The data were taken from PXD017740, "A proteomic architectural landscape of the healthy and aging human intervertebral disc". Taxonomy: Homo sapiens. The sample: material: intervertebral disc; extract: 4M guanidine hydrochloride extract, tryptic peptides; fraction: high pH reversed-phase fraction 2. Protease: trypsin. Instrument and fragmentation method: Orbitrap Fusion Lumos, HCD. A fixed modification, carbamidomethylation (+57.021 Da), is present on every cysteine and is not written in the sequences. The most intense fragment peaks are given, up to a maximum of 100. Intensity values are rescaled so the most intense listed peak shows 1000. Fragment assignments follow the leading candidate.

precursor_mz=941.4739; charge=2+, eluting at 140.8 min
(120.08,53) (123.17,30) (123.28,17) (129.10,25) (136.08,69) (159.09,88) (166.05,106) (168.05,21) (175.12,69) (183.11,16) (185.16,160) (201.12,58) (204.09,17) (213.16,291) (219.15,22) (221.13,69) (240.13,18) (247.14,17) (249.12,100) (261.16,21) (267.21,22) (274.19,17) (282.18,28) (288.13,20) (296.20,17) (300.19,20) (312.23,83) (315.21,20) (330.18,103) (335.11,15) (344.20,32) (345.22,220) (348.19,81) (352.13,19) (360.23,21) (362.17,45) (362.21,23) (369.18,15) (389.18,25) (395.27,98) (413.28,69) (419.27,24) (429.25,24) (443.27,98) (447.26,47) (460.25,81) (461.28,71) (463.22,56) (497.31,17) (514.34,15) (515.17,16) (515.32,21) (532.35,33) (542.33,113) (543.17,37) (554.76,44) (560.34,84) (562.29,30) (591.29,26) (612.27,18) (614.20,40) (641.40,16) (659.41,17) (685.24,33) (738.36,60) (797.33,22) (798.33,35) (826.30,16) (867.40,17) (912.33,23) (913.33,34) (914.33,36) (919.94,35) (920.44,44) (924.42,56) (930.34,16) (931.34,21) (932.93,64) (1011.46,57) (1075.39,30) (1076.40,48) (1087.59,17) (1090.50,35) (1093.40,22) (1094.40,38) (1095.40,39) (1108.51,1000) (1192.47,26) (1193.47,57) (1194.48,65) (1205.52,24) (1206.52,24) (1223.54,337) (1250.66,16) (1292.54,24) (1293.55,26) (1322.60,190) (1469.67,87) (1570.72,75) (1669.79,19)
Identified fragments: 175.12 [y1]; 274.19 [y2]; 345.22 [y3]; 460.25 [y4]; 591.29 [y5]; 738.36 [y6]; 867.40 [y7]; 924.42 [y8]; 1011.46 [y9]; 1108.51 [y10]; 554.76 [y10 2+]; 1223.54 [y11]; 612.27 [y11 2+]; 1322.60 [y12]; 1469.67 [y13]; 1570.72 [y14]; 1669.79 [y15]; 213.16 [b2]; 312.23 [b3]; 413.28 [b4]; 560.34 [b5]; 659.41 [b6]; 1090.50 [y10-H2O]; 1205.52 [y11-H2O]; 1206.52 [y11-NH3]; 395.27 [b4-H2O]; 542.33 [b5-H2O]; 641.40 [b6-H2O]; 185.16 [a2]; 532.35 [a5]; 183.11 [internal VT-H2O]; 201.12 [internal VT]; 219.15 [internal FV-CO]; 221.13 [internal TF-CO]; 247.14 [internal FV]; 249.12 [internal TF]; 282.18 [internal VVT-H2O]; 300.19 [internal VVT]; 330.18 [internal VTF-H2O]; 348.19 [internal VTF]; 362.17 [internal FVD]; 447.26 [internal VVTF]; 463.22 [internal TFVD]; 120.08 [immonium F]
Plausible peptides:
#1 LVVTFVDPSGEFMDAVR - high, 99%
Modifications: none
Molecular formula: C85H132N20O26S
Precursor error: -0.5 ppm
Intensity explained: 69%
Bond coverage: 15 of 16
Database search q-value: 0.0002
Taxon: Homo sapiens
Residues the ladder does not order: L1-V2